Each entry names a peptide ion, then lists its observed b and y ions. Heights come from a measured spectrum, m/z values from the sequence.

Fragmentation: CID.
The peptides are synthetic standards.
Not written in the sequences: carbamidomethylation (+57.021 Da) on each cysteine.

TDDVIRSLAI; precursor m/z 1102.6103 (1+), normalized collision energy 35
(431.177, 1) (b(4))
(544.261, 1) (b(5))
(559.356, 1) (y(5))
(672.440, 3) (y(6))
(700.362, 8) (b(6))
(771.509, 55) (y(7))
(787.394, 1) (b(7))
(886.536, 100) (y(8))
(900.479, 4) (b(8))
(971.516, 14) (b(9))
(1001.563, 1) (y(9))

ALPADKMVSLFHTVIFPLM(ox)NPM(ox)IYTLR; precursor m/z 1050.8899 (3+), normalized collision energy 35
(353.218, 2) (b(4))
(364.194, 2) (b(7)^2)
(389.251, 5) (y(3))
(413.728, 3) (b(8)^2)
(457.244, 3) (b(9)^2)
(468.245, 4) (b(5))
(552.314, 13) (y(4))
(585.786, 5) (y(9)^2)
(587.320, 4) (b(11)^2)
(596.340, 2) (b(6))
(642.328, 7) (y(10)^2)
(655.850, 9) (b(12)^2)
(665.398, 6) (y(5))
(690.854, 36) (y(11)^2)
(706.374, 21) (b(13)^2)
(727.381, 7) (b(7))
(755.908, 40) (b(14)^2)
(764.389, 43) (y(12)^2)
(812.433, 47) (y(6))
(820.931, 4) (y(13)^2)
(826.449, 10) (b(8))
(870.465, 3) (y(14)^2)
(885.984, 70) (b(16)^2)
(909.486, 15) (y(7))
(913.481, 5) (b(9))
(920.989, 8) (y(15)^2)
(934.511, 7) (b(17)^2)
(991.053, 20) (b(18)^2)
(1023.529, 50) (y(8))
(1026.565, 28) (b(10))
(1063.052, 2) (y(17)^2)
(1064.570, 5) (b(19)^2)
(1119.594, 11) (y(18)^2)
(1121.592, 18) (b(20)^2)
(1163.110, 8) (y(19)^2)
(1170.118, 7) (b(21)^2)
(1170.565, 13) (y(9))
(1173.634, 19) (b(11))
(1212.645, 14) (y(20)^2)
(1283.649, 10) (y(10))
(1300.178, 4) (b(23)^2)
(1310.693, 7) (b(12))
(1342.212, 8) (y(22)^2)
(1380.701, 89) (y(11))
(1381.710, 100) (b(24)^2)
(1399.726, 22) (y(23)^2)
(1411.740, 5) (b(13))
(1432.233, 5) (b(25)^2)
(1435.244, 5) (y(24)^2)
(1483.771, 12) (y(25)^2)
(1488.775, 8) (b(26)^2)
(1510.809, 6) (b(14))
(1527.770, 47) (y(12))
(1623.893, 14) (b(15))
(1640.854, 12) (y(13))
(1739.922, 6) (y(14))
(1770.961, 13) (b(16))
(1840.970, 3) (y(15))

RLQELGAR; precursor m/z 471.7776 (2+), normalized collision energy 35
(175.119, 33) (y(1))
(246.156, 3) (y(2))
(270.192, 7) (b(2))
(303.178, 7) (y(3))
(320.692, 1) (b(5)^2)
(337.185, 1) (y(6)^2)
(349.203, 2) (b(6)^2)
(384.722, 2) (b(7)^2)
(393.727, 5) (y(7)^2)
(398.251, 19) (b(3))
(416.262, 100) (y(4))
(527.294, 83) (b(4))
(545.304, 11) (y(5))
(640.378, 28) (b(5))
(673.363, 30) (y(6))
(697.399, 27) (b(6))
(768.436, 50) (b(7))
(786.447, 42) (y(7))

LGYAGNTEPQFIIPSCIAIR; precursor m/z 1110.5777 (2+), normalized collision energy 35
(359.240, 2) (y(3))
(632.355, 2) (y(5))
(707.897, 2) (y(12)^2)
(719.387, 2) (y(6))
(806.368, 5) (b(8))
(816.440, 100) (y(7))
(929.524, 31) (y(8))
(943.993, 1) (y(17)^2)
(1025.525, 1) (y(18)^2)
(1031.479, 2) (b(10))
(1042.608, 9) (y(9))
(1178.548, 3) (b(11))
(1189.676, 6) (y(10))
(1291.632, 10) (b(12))
(1404.716, 26) (b(13))
(1414.787, 56) (y(12))
(1543.830, 6) (y(13))
(1644.878, 3) (y(14))

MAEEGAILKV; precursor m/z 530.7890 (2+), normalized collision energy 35
(203.085, 16) (b(2))
(246.181, 29) (y(2))
(332.127, 12) (b(3))
(359.265, 20) (y(3))
(429.750, 4) (y(8)^2)
(461.170, 13) (b(4))
(465.269, 1) (y(9)^2)
(472.349, 76) (y(4))
(518.192, 2) (b(5))
(543.386, 5) (y(5))
(589.229, 21) (b(6))
(600.408, 27) (y(6))
(702.313, 31) (b(7))
(729.451, 24) (y(7))
(815.397, 100) (b(8))
(858.493, 53) (y(8))
(929.530, 21) (y(9))
(943.492, 15) (b(9))

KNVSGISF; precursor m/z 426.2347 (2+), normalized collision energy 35
(166.086, 39) (y(1))
(253.118, 89) (y(2))
(342.214, 13) (b(3))
(343.695, 7) (b(7)^2)
(366.202, 2) (y(3))
(486.267, 3) (b(5))
(510.256, 11) (y(5))
(599.351, 100) (b(6))
(609.324, 1) (y(6))
(686.383, 64) (b(7))

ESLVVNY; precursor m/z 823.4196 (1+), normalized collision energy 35
(296.124, 7) (y(2))
(330.166, 14) (b(3))
(395.193, 36) (y(3))
(429.234, 54) (b(4))
(494.261, 14) (y(4))
(528.303, 100) (b(5))
(607.345, 28) (y(5))
(642.346, 60) (b(6))

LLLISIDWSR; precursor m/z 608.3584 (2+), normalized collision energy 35
(175.119, 3) (y(1))
(227.175, 29) (b(2))
(262.151, 5) (y(2))
(338.674, 7) (y(5)^2)
(340.259, 41) (b(3))
(382.190, 5) (y(6)^2)
(438.732, 3) (y(7)^2)
(448.230, 14) (y(3))
(453.344, 31) (b(4))
(495.274, 34) (y(8)^2)
(540.376, 17) (b(5))
(551.816, 39) (y(9)^2)
(563.257, 46) (y(4))
(653.460, 17) (b(6))
(676.341, 36) (y(5))
(763.373, 100) (y(6))
(768.487, 14) (b(7))
(876.457, 46) (y(7))
(954.566, 5) (b(8))
(989.541, 58) (y(8))
(1041.598, 7) (b(9))

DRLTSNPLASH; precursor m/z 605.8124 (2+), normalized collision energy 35
(243.109, 27) (y(2))
(272.135, 3) (b(2))
(314.146, 15) (y(3))
(385.219, 2) (b(3))
(392.701, 10) (b(7)^2)
(427.230, 3) (y(4))
(449.243, 5) (b(8)^2)
(470.248, 2) (y(9)^2)
(484.762, 9) (b(9)^2)
(486.267, 3) (b(4))
(524.283, 28) (y(5))
(528.278, 6) (b(10)^2)
(548.299, 99) (y(10)^2)
(573.299, 10) (b(5))
(638.326, 2) (y(6))
(687.342, 42) (b(6))
(725.358, 4) (y(7))
(784.395, 3) (b(7))
(826.405, 4) (y(8))
(897.479, 42) (b(8))
(939.489, 6) (y(9))
(968.516, 100) (b(9))
(1055.548, 78) (b(10))